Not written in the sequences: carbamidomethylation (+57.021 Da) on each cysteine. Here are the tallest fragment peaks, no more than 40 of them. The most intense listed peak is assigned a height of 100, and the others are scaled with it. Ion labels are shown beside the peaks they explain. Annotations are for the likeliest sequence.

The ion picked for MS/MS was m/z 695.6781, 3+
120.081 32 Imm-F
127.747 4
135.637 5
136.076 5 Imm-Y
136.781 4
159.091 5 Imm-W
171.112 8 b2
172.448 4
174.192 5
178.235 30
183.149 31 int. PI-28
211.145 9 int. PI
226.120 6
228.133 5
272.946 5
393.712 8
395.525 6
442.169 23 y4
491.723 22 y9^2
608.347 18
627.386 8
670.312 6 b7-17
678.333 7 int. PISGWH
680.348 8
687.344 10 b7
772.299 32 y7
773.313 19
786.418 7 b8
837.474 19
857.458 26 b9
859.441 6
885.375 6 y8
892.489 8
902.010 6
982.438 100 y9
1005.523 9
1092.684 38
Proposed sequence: IGYNPAAVAFVPISGWHGDN (prob. 90%)
PTMs: none
Explained intensity: 60%
Bonds covered: 8 of 19
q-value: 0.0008
Order not shown by the fragments: I1-G2, Y3-A7, F10-V11, S14-W16, H17-N20

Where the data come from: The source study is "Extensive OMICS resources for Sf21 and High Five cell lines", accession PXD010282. The study's record names Spodoptera frugiperda and Trichoplusia ni. Sample conditions: strain: High Five; material: cells; extract: tryptic peptides, high pH reversed-phase prefractionated; method: MaxQuant Andromeda peak list, HCD FTMS. Digestion enzyme: trypsin. Note that fragments of known charge are reported as if singly charged.